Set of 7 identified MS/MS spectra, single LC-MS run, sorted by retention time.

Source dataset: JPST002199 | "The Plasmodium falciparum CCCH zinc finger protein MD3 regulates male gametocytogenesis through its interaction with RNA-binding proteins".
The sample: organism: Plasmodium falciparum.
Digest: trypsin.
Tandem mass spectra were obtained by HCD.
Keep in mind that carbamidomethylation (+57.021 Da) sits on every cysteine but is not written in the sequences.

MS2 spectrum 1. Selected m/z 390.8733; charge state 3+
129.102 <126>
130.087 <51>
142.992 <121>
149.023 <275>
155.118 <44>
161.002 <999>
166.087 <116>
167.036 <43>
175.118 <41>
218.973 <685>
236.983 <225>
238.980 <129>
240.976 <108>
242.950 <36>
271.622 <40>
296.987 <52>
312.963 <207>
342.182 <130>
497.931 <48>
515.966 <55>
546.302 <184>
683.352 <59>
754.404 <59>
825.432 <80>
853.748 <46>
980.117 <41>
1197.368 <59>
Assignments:
| m/z | ion |
|---|---|
| 175.12 | y1 |
| 342.18 | y6++ |
| 546.30 | y5 |
| 683.35 | y6 |
| 754.40 | y7 |
| 825.43 | y8 |
Call: VM[+15.9949]VAAHGNSLR - high
PTMs: oxidation on M2; Error: +0.5 ppm; Bonds covered: 5 of 10; Order taken from the database: V1-V3, G7-L10

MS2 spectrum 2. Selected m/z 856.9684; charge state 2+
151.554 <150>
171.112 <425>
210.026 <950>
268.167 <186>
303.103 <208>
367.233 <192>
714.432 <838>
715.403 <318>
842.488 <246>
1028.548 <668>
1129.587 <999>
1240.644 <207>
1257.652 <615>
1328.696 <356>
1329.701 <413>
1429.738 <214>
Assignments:
| m/z | ion |
|---|---|
| 171.11 | b2 |
| 367.23 | b4-H2O |
| 714.43 | y6 |
| 842.49 | y7 |
| 1028.55 | y9 |
| 1129.59 | y10 |
| 1240.64 | y11-NH3 |
| 1257.65 | y11 |
| 1328.70 | y12 |
| 1329.70 | y12 isotope |
| 1429.74 | y13 |
Call: VALTAQTGEQPSKINR - very high
PTMs: none; Error: +0.3 ppm; Bonds covered: 8 of 15; Order taken from the database: V1-A2, G8-E9, P11-R16

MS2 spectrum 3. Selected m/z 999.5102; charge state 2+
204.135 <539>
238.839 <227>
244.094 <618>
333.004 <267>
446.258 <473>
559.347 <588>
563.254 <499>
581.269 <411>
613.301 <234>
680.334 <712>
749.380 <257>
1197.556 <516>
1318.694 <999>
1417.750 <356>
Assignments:
| m/z | ion |
|---|---|
| 204.14 | y2 |
| 244.09 | b2 |
| 446.26 | y4 |
| 559.35 | y5 |
| 563.25 | b5-H2O |
| 581.27 | b5 |
| 680.33 | b6 |
| 1197.56 | b13 |
| 1318.69 | y14 |
| 1417.75 | y15 |
Call: NEISHVSTGGGASLELLEGK - high
PTMs: none; Error: -0.4 ppm; Bonds covered: 7 of 19; Order taken from the database: N1-E2, I3-H5, S7-S13, L14-E15, L17-E18, G19-K20

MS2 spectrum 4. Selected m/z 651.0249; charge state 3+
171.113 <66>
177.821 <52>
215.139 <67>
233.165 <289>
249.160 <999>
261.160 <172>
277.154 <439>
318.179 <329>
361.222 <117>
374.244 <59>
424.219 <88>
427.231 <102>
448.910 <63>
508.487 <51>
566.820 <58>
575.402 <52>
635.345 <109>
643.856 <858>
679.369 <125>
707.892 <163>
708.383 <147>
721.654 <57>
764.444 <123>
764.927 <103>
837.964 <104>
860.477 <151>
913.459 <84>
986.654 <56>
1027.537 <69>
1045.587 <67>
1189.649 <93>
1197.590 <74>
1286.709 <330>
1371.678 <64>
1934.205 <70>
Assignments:
| m/z | ion |
|---|---|
| 171.11 | internal LG |
| 233.17 | internal IF-CO |
| 249.16 | a2 |
| 261.16 | internal IF |
| 277.15 | b2 |
| 318.18 | internal FLG |
| 374.24 | y3 |
| 424.22 | b3 |
| 427.23 | internal PGSGK |
| 566.82 | y11++ |
| 635.35 | y13-NH3++ |
| 643.86 | y13++ |
| 679.37 | y14++ |
| 707.89 | y15++ |
| 837.96 | y17++ |
| 860.48 | y8 |
| 1045.59 | y10 |
| 1189.65 | y12 |
| 1286.71 | y13 |
Call: YIFLGAPGSGKGTQSLNLK - very high
PTMs: none; Error: -2.4 ppm; Bonds covered: 10 of 18; Order taken from the database: Y1-I2, G10-K11, G12-L16, N17-K19

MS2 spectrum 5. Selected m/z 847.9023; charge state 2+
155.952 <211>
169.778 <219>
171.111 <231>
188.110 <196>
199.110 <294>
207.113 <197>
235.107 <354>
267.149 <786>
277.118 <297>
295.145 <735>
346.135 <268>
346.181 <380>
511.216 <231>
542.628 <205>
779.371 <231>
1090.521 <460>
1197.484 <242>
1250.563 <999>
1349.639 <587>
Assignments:
| m/z | ion |
|---|---|
| 171.11 | a2 |
| 199.11 | b2 |
| 346.18 | b3 |
| 1090.52 | y10 |
| 1250.56 | y11 |
| 1349.64 | y12 |
Call: TPFVCGCTNLGEALR - high
PTMs: only the fixed ones; Error: -0.9 ppm; Bonds covered: 4 of 14; Order taken from the database: T1-P2, G6-R15

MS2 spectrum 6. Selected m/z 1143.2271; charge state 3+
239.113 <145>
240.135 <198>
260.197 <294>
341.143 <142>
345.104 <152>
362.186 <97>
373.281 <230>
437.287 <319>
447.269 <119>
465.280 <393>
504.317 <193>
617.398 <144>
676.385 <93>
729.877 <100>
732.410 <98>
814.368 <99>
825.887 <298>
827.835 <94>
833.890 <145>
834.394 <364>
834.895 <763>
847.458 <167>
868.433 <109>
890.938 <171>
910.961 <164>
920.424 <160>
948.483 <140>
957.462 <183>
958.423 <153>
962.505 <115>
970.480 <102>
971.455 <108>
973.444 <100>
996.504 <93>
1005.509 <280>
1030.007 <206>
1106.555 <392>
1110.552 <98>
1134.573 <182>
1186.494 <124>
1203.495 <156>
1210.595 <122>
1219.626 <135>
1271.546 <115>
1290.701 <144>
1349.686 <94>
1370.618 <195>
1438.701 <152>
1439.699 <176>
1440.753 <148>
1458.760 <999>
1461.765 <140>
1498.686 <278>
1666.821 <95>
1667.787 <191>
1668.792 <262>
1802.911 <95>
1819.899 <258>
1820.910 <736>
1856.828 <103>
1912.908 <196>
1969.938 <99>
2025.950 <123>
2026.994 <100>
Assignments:
| m/z | ion |
|---|---|
| 240.14 | internal PAA |
| 729.88 | y14++ |
| 732.41 | y6 |
| 920.42 | b17-NH3++ |
| 948.48 | y8 |
| 958.42 | b9 |
| 1005.51 | y9 |
| 1106.56 | y10 |
| 1134.57 | y21-H2O++ |
| 1219.63 | y11 |
| 1271.55 | b12 |
| 1370.62 | b13 |
| 1440.75 | y14-H2O |
| 1458.76 | y14 |
| 1498.69 | b14 |
| 1856.83 | b17 |
| 1969.94 | b18 |
Call: AISESGFEHPSEVQQETIPAAITGTDILCQAK - high
PTMs: only the fixed ones; Error: -0.5 ppm; Bonds covered: 11 of 31; Order taken from the database: A1-H9, P10-E12, Q15-T17, P19-A21, T25-D26, I27-K32

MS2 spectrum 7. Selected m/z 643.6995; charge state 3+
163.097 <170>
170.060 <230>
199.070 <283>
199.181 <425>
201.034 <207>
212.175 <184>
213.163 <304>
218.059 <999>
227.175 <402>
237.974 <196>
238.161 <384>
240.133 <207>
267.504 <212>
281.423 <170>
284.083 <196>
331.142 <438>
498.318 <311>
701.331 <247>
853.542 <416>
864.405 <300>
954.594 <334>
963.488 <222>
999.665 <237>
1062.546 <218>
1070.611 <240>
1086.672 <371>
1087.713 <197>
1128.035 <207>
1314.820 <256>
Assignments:
| m/z | ion |
|---|---|
| 218.06 | b2 |
| 331.14 | b3 |
| 999.67 | y9 |
| 1086.67 | y10 |
| 1314.82 | y12 |
Call: GCIVGQDLSALNLTLVKK - high
PTMs: only the fixed ones; Error: +0.1 ppm; Bonds covered: 5 of 17; Order taken from the database: G1-C2, V4-Q6, D7-L8, A10-K18